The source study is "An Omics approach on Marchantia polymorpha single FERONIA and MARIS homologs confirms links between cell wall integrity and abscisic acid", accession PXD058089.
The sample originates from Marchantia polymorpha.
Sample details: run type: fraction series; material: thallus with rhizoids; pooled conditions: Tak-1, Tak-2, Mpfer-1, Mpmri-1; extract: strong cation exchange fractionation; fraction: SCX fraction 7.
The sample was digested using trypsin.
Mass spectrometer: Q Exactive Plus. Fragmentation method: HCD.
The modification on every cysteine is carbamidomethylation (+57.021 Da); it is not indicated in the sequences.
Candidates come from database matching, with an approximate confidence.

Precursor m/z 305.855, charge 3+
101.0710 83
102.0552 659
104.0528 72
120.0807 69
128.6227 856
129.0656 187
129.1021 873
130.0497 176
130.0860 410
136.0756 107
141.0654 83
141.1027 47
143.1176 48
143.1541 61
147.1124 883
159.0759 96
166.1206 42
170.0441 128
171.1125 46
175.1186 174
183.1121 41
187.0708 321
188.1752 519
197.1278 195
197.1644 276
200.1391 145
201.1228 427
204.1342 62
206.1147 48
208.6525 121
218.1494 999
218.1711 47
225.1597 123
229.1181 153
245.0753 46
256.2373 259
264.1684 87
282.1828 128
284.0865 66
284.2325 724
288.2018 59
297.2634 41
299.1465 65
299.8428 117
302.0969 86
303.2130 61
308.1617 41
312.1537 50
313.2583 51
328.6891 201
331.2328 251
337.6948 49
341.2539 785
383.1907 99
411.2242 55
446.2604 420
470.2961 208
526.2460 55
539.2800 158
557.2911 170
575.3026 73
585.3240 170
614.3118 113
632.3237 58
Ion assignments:
- y(1), 147.1124
- y(1)-H2O, 129.1021
- y(4), 446.2604
- y(1)-NH3, 130.0860
- y(3), 331.2328
- b(5), 470.2961
- b(6), 585.3240
- b(2), 159.0759
- b(2)-H2O, 141.0654
- y(3)²⁺, 166.1206
ID: GTVIVDALK [0.60] / GTVIVDLAK [0.30]